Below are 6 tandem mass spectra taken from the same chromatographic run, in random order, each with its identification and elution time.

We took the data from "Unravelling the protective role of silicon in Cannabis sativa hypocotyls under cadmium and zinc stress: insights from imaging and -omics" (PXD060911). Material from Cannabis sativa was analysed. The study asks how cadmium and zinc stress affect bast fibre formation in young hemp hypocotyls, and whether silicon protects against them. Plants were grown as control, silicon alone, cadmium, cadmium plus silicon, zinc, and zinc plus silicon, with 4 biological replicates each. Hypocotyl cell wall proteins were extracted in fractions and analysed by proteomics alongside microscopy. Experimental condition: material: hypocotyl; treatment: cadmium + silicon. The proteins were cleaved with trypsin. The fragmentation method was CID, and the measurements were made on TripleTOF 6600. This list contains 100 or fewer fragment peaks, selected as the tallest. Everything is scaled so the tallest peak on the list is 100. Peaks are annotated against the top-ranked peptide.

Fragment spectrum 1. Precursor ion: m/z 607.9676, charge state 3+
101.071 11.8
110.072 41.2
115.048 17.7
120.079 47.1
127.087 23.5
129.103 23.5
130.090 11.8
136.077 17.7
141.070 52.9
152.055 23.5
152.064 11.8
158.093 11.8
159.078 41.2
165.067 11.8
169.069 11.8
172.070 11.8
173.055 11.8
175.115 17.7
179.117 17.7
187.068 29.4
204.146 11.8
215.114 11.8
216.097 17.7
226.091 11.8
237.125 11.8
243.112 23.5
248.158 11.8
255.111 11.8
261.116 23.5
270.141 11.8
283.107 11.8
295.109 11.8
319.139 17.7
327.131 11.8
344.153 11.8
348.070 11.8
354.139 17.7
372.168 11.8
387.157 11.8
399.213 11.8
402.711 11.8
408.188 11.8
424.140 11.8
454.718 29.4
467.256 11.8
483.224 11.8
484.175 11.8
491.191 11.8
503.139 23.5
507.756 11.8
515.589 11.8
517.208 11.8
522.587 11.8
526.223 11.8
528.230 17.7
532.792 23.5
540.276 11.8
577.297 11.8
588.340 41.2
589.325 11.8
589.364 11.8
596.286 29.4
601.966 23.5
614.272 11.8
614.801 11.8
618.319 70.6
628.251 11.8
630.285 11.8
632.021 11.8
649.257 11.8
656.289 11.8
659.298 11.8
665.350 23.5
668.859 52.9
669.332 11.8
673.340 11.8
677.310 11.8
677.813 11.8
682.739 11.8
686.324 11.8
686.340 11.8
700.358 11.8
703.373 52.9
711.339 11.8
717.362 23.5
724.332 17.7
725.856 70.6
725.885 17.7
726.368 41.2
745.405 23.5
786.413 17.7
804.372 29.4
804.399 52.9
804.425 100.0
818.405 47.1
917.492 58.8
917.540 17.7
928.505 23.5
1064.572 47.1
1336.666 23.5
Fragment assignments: 248.158 = y2 +TK | 588.340 = y5 +RPS | 703.373 = y6 +D | 804.425 = y7 +T | 402.711 = y7^2+ | 917.492 = y8 +I | 1064.572 = y9 +F | 532.792 = y9^2+ | 618.319 = y11^2+ +GN | 1336.666 = y12 +T | 668.859 = y12^2+ | 725.856 = y13^2+ +N | 818.405 = y15^2+ +GQ | 187.068 = b2 +AD | 686.340 = y6-NH3 | 786.413 = y7-H2O | 717.362 = y13-NH3^2+ | 354.139 = b4-H2O | 159.078 = a2 | 216.097 = a3 | 601.966 = precursor-H2O^3+ | 319.139 = internal GNF | 344.153 = internal QNT | 387.157 = internal NTGN | 101.071 = imm(Q) | 120.079 = imm(F)
Likeliest peptide: ADGQNTGNFITDRPSTK
P(correct): 99%
Not ruled out: -
Elution time: 21.7 minutes

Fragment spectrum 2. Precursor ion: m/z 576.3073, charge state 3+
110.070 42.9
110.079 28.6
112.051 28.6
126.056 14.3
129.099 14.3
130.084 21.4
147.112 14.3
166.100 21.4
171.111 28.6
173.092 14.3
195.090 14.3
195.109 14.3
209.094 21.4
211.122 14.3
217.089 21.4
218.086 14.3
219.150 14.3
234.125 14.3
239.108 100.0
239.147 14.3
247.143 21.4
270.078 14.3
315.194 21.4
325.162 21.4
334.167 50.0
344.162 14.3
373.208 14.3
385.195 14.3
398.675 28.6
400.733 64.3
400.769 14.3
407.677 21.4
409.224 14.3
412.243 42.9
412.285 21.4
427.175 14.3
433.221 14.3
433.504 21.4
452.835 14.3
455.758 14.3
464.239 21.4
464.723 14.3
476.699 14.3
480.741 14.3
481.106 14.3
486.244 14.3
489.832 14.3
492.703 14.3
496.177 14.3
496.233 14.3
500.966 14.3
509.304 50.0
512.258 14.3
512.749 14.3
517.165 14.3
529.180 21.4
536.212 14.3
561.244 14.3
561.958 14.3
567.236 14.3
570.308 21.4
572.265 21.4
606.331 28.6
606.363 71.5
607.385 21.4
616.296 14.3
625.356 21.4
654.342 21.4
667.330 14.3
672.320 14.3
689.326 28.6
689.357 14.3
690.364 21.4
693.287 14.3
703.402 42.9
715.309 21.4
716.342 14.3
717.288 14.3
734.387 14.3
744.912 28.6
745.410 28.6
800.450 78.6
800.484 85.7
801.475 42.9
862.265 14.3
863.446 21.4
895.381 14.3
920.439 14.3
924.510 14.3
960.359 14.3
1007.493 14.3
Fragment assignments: 147.112 = y1 +K | 509.304 = y5 | 606.363 = y6 +P | 703.402 = y7 +P | 800.450 = y8 +P | 400.733 = y8^2+ | 744.912 = y14^2+ | 239.108 = b2 +HT | 433.221 = b4 +PP | 667.330 = b6 +PH | 334.167 = b6^2+ | 407.677 = b7^2+ +M[Oxidation] | 512.749 = b9^2+ +IP | 130.084 = y1-NH3 | 512.258 = b5-H2O | 325.162 = b6-H2O^2+ | 398.675 = b7-H2O^2+ | 863.446 = b8-CH4SO | 211.122 = a2 | 570.308 = precursor-H2O^3+ | 110.070 = imm(H) | 745.410 = y14^2+ M+1
Likeliest peptide: HTPPPHM[Oxidation]IPPPPPPAK
P(correct): 99%
Not ruled out: -
Elution time: 14.7 minutes

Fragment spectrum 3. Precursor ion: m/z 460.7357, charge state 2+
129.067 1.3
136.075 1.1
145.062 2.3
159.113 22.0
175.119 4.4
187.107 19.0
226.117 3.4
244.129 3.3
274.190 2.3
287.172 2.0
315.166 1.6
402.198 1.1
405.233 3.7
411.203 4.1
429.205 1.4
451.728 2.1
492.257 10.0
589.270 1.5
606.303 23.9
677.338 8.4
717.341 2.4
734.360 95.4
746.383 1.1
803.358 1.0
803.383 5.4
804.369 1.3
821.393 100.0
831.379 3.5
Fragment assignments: 175.119 = y1 +R | 274.190 = y2 +V | 405.233 = y3 +M | 492.257 = y4 +S | 606.303 = y5 +N | 677.338 = y6 +A | 734.360 = y7 +G | 821.393 = y8 +S | 411.203 = y8^2+ | 187.107 = b2 +VS | 244.129 = b3 +G | 315.166 = b4 +A | 429.205 = b5 +N | 589.270 = y5-NH3 | 717.341 = y7-NH3 | 803.383 = y8-H2O | 804.369 = y8-NH3 | 402.198 = y8-H2O^2+ | 226.117 = b3-H2O | 159.113 = a2 | 287.172 = a4 | 451.728 = precursor-H2O^2+ | 129.067 = internal GA | 145.062 = internal SG
Likeliest peptide: VSGANSMVR
P(correct): 99%
Not ruled out: -
Elution time: 12.9 minutes

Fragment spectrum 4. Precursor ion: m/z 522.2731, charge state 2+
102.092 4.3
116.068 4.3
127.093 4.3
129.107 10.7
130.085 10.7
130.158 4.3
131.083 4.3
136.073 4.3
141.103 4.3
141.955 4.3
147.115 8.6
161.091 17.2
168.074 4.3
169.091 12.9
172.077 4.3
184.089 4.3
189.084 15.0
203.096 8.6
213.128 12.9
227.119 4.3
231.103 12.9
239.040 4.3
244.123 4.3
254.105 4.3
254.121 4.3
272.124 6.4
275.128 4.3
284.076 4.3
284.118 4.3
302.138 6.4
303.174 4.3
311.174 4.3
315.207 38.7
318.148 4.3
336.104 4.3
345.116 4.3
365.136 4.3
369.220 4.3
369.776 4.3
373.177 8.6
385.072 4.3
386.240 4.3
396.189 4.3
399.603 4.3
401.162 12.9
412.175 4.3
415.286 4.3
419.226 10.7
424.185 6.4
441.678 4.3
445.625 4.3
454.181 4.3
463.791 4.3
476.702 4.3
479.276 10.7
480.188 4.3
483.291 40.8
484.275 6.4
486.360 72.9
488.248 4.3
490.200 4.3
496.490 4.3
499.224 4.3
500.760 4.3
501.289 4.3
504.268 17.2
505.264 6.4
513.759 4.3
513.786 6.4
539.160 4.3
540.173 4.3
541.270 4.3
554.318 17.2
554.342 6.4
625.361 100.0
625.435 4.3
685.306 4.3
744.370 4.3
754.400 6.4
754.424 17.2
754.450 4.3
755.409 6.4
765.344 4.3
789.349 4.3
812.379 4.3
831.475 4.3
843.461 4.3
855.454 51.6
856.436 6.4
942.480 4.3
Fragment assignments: 147.115 = y1 +K | 315.207 = y3 +PA | 386.240 = y4 +A | 483.291 = y5 +P | 625.361 = y7 +AA | 754.400 = y8 +E | 855.454 = y9 +T | 942.480 = y10 +S | 189.084 = b2 +TS | 130.085 = y1-NH3 | 369.220 = y4-NH3 | 419.226 = y9-H2O^2+ | 272.124 = b3-H2O | 401.162 = b4-H2O | 161.091 = a2 | 513.759 = precursor-NH3^2+
Likeliest peptide: TSTEAAPAPAK
P(correct): 99%
Not ruled out: -
Elution time: 10.4 minutes

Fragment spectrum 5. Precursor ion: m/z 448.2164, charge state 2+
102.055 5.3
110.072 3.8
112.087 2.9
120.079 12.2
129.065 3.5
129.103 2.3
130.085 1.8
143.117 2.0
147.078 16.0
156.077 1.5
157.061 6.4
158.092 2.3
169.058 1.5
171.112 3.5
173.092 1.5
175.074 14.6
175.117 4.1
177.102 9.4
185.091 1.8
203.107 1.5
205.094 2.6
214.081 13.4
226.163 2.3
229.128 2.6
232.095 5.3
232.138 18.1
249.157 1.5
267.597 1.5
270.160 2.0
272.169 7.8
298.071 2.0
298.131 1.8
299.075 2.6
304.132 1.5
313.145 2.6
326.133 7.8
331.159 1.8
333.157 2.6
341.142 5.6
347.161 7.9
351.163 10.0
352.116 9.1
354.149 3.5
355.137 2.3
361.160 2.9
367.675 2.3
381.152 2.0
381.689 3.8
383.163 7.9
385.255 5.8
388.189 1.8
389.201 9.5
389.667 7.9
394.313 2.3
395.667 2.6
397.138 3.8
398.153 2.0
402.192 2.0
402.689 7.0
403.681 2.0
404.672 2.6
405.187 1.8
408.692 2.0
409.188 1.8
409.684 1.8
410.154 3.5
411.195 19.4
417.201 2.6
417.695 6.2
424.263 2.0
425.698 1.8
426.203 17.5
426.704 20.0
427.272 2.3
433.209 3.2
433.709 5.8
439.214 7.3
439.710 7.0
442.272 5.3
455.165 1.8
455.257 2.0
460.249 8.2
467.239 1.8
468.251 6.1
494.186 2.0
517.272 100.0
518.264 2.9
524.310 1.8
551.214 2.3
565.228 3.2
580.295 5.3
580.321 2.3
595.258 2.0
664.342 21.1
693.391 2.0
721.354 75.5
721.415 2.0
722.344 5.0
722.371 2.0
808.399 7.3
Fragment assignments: 175.117 = y1 +R | 232.138 = y2 +G | 347.161 = y3 +D | 460.249 = y4 +L | 517.272 = y5 +G | 664.342 = y6 +F | 721.354 = y7 +G | 808.399 = y8 +S | 175.074 = b2 +SS | 232.095 = b3 +G | 158.092 = y1-NH3 | 157.061 = b2-H2O | 214.081 = b3-H2O | 147.078 = a2 | 439.214 = precursor-H2O^2+ | 439.710 = precursor-NH3^2+ | 143.117 = internal GL-CO | 171.112 = internal GL | 433.209 = internal FGLD | 112.087 = imm(R-NH3) | 120.079 = imm(F)
Likeliest peptide: SSGFGLDGR
P(correct): 99%
Not ruled out: -
Elution time: 23.5 minutes

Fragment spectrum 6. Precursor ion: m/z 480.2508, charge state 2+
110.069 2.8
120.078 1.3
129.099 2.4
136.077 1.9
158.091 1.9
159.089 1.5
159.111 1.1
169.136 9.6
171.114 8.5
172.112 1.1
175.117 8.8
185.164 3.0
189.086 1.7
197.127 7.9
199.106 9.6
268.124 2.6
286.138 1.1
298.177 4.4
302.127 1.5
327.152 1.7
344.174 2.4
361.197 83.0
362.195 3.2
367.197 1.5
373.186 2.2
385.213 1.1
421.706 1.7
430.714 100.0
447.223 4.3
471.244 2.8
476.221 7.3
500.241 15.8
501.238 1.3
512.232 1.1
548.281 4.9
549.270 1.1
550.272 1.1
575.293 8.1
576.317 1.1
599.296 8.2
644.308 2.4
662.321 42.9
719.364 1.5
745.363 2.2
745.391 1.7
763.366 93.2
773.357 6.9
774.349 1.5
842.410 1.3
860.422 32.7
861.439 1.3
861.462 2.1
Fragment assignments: 175.117 = y1 +R | 361.197 = y2 +W | 476.221 = y3 +D | 575.293 = y4 +V | 662.321 = y5 +S | 763.366 = y6 +T | 860.422 = y7 +P | 430.714 = y7^2+ | 197.127 = b2 +VP | 298.177 = b3 +T | 385.213 = b4 +S | 599.296 = b6 +VD | 158.091 = y1-NH3 | 344.174 = y2-NH3 | 644.308 = y5-H2O | 745.363 = y6-H2O | 373.186 = y6-H2O^2+ | 842.410 = y7-H2O | 421.706 = y7-H2O^2+ | 367.197 = b4-H2O | 169.136 = a2 | 471.244 = precursor-H2O^2+ | 189.086 = internal TS | 199.106 = internal PT | 286.138 = internal PTS | 159.089 = imm(W)
Likeliest peptide: VPTSVDWR
P(correct): 99%
Not ruled out: -
Elution time: 28.0 minutes